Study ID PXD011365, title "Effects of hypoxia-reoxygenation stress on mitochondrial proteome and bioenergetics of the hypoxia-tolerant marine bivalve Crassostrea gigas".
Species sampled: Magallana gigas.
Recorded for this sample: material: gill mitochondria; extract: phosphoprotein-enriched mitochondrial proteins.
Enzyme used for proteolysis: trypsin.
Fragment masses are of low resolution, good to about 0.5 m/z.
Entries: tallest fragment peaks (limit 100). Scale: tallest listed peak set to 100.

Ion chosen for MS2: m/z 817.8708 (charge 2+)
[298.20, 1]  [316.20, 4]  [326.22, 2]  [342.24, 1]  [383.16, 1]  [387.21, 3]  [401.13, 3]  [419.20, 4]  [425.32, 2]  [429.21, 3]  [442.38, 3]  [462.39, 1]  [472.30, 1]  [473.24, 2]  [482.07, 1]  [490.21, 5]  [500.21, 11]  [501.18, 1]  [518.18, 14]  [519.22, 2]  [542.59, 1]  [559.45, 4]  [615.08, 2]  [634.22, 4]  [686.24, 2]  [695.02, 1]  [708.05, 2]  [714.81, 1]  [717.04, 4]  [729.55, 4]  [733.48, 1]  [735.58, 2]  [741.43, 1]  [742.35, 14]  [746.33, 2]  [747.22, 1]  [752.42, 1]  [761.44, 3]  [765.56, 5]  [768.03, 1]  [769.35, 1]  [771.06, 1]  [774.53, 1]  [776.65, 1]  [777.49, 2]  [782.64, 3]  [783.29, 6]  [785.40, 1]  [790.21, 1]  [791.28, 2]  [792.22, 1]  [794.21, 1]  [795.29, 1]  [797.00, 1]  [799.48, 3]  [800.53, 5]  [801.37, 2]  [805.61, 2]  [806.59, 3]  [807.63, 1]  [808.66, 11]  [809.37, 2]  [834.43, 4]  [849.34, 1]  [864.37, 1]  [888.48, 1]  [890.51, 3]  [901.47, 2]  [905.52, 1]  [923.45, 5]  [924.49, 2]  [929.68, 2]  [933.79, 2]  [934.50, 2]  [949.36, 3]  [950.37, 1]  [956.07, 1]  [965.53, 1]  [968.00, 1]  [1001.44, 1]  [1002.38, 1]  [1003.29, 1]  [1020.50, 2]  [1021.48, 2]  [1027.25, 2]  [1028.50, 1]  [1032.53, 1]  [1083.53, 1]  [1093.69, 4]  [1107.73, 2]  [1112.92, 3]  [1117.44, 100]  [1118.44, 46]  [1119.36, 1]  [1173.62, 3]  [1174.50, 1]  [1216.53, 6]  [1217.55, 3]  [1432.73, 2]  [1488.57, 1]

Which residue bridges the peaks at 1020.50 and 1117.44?
The match is proline (P): gap 96.94, residue mass 97.05.

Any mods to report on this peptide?
No, none to report.

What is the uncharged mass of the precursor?
(m/z − 1.00728) × 2 = 1633.727 Da.

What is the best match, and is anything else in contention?
MASEVPADSLGDEWK [very high, 99%]

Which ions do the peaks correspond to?
1117.44 y10+, 1118.44 y10+ M+1, 518.18 b5+, 500.21 b5-H2O+, 808.66 parent-H2O++, 1216.53 y11+, 783.29 b8-H2O+, 490.21 a5+, 834.43 y7+, 634.22 y5+, 419.20 b4+, 316.20 y2-NH3+, 1217.55 y11+ M+1, 401.13 b4-H2O+, 949.36 y8+, 1020.50 y9+, 519.22 b5+ M+1, 686.24 b7+, 1021.48 y9+ M+1, 501.18 b5-H2O+ M+1, 950.37 y8+ M+1

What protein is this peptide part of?
40S ribosomal protein S6 (A0A8W8I4X4), residues 32 to 46 (other genes whose proteins hold it: 2).

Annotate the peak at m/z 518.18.
The signal at m/z 518.18 is annotated b5+: the first 5 residues (MASEV), charge 1+.

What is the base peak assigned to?
m/z 1117.44 corresponds to y10+, i.e. the last 10 residues (PADSLGDEWK), charge 1+.

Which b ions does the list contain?
b4, b5 and b7.